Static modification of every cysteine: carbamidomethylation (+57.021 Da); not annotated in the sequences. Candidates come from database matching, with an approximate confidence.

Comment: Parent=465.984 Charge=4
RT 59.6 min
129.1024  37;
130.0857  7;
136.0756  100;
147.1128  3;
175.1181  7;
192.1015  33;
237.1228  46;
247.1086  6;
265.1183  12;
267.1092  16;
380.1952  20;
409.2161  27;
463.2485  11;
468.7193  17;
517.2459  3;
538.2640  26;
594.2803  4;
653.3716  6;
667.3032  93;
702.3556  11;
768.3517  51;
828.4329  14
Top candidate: AEHGYIHAGPPGAGHYVK [low, 60%] / anything else [low, 40%]
Assignments:
ion	m/z
immonium Y	136.08
y1-H2O	129.10
int(PPGAG)	380.20
b9++	468.72
y8	828.43
y9++	463.25
y1-NH3	130.09
b12++	594.28
y1	147.11
b10++	517.25
Likely co-fragmented peptide: YTEEFSR [z=2] - y1 175.12, b2 265.12, y3 409.22, y4 538.26, y5 667.30, y6 768.35

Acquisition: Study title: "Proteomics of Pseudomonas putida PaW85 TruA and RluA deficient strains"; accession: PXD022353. The sample was prepared from Pseudomonas putida KT2440. Recorded for this sample: strain: PaW85 (KT2440 isogenic); material: whole cells; genotype: rluA deletion; medium: M9 glucose + casamino acids; time: mid-log phase. Digested with trypsin. For these measurements the instrument was LTQ Orbitrap XL.